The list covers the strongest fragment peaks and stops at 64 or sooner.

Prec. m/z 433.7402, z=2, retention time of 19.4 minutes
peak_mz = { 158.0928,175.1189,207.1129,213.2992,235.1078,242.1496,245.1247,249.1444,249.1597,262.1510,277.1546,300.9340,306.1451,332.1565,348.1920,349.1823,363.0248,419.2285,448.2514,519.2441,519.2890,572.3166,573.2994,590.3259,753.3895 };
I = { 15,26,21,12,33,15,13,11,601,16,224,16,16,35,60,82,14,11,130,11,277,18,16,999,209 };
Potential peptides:
#1 LYAAVSSR 0.99
Mods: none; Theoretical neutral mass: 865.4658 Da; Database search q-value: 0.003; Order not fixed by the main ion series: none
Peak labels: 158.0928 = y1-NH3, 175.1189 = y1, 207.1129 = YA-CO internal, 235.1078 = YA internal, 242.1496 = AAV internal, 245.1247 = y2-NH3, 249.1597 = a2, 262.1510 = y2, 277.1546 = b2, 306.1451 = YAA internal, 332.1565 = y3-NH3, 348.1920 = b3, 349.1823 = y3, 419.2285 = b4, 448.2514 = y4, 519.2890 = y5, 572.3166 = y6-H2O, 573.2994 = y6-NH3, 590.3259 = y6, 753.3895 = y7

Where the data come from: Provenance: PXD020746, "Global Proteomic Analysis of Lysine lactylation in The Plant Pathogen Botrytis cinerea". Sample details: organism: Botrytis cinerea; strain: B05.10; material: mycelium; genotype: wild type; medium: YEPD; extract: anti-lactyllysine enriched tryptic peptides. Proteins were cut into peptides with trypsin. Precursors were fragmented using HCD; instrument: Q Exactive HF.